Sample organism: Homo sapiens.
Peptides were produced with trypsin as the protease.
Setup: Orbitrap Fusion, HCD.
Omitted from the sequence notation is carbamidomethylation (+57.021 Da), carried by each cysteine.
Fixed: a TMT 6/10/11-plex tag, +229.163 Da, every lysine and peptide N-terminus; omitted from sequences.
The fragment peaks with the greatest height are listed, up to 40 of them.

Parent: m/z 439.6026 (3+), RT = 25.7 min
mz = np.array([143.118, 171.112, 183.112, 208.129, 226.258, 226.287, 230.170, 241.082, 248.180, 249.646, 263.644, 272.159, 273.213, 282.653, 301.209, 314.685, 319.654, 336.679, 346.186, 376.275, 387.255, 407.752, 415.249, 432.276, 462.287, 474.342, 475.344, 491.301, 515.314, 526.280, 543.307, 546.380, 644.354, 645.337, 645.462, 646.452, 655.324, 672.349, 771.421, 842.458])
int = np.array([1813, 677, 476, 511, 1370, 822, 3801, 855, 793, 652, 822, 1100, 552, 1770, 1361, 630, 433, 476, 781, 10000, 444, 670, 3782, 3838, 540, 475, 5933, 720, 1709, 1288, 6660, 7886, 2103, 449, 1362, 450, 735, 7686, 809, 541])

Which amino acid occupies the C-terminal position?
K, lysine.

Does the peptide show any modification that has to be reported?
Modifications to report: none.

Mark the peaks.
internal-VA-CO (143.118) | internal-VA (171.112) | intact tag (230.170) | a1 (273.213) | b1 (301.209) | y1 (376.275) | a2 (387.255) | b2 (415.249) | y2 (475.344) | a3 (515.314) | b3-NH3 (526.280) | b3 (543.307) | y3 (546.380) | a4 (644.354) | b4-NH3 (655.324) | b4 (672.349) | b5 (771.421) | b6 (842.458)

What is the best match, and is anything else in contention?
  ANQEVAVK: 99%

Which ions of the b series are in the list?
b1, b2, b3, b4, b5 and b6.

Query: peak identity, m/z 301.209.
m/z: 301.209 | Ion: b1 | Description: the first residue (A), charge 1+

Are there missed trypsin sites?
None.